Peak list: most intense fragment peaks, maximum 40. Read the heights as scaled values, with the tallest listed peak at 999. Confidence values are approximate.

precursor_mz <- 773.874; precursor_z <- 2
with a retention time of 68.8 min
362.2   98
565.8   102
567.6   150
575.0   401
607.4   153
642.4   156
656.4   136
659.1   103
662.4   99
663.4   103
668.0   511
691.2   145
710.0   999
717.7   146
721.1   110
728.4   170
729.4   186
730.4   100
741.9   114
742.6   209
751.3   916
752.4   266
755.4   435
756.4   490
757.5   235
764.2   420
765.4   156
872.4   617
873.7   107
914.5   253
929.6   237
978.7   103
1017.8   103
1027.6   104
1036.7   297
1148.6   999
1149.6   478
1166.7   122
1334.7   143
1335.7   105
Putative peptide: LVGEPHWYEMSAK - high, 90%
PTMs: none | Molecular formula: C71H103N17O20S | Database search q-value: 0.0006 | Protein: Citrate synthase (HNR31_000537, A0A7V9Z4C9) | Position in protein: 280-292 | Species: Thermaerobacillus caldiproteolyticus
Interpreted peaks: 1148.6 y9 | 668.0 y11++ | 1149.6 y9 iso1 | 575.0 y9++ | 914.5 y7 | 728.4 y6 | 717.7 y12++ | 1334.7 y11 | 1335.7 y11 iso1 | 659.1 y11-H2O++

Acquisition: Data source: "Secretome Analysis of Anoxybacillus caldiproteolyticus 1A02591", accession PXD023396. Species sampled: Thermaerobacillus caldiproteolyticus. Sample conditions: strain: 1A02591; material: culture supernatant (secretome); medium: casein medium (0.3% casein, 0.2% yeast extract, artificial seawater, pH 7.5); time: 12 h growth at 55°C; extract: TCA/acetone precipitated proteins, trypsin digest; genome: JAEILW000000000. The sample was digested using trypsin. Recorded with CID fragmentation (instrument: LTQ Orbitrap Elite). Fragments were measured at unit resolution, so match them within 0.5 m/z.